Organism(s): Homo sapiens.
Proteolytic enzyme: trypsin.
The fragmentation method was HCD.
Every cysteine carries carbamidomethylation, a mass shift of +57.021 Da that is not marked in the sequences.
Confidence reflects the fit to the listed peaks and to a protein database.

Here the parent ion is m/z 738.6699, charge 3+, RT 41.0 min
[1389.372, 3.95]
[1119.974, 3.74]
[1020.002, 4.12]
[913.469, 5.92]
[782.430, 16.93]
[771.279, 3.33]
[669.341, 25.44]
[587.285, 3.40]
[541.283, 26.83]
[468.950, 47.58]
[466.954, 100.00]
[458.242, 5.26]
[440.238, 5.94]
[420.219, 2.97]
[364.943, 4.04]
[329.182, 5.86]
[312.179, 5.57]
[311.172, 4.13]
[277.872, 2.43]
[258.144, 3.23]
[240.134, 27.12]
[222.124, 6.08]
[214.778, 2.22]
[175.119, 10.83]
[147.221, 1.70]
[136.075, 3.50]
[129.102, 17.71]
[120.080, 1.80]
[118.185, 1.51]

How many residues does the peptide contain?
The peptide is 17 residues long.

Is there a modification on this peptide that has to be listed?
Yes, report oxidation on M7.

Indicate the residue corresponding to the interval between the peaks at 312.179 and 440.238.
Gap 128.059: glutamine (Q), residue mass 128.059.

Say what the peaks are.
y1 +R 175.119; y2 +H 312.179; y3 +Q 440.238; y4 +T 541.283; y5 +Q 669.341; y6 +L 782.430; y7 +M 913.469; b2 +EK 258.144; b3 +A 329.182; b2-18 240.134; b3-18 311.172; b4-18 458.242; b5-18 587.285; F immonium 120.080; Y immonium 136.075

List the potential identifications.
EKAFEQM(ox)YEEMLQTQHR
How sure: near certain

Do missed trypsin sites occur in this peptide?
1 found, after K2.

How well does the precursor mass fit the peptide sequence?
By calculation the m/z is 738.6700, which means an error of -0.1 ppm.

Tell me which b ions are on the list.
b2 and b3.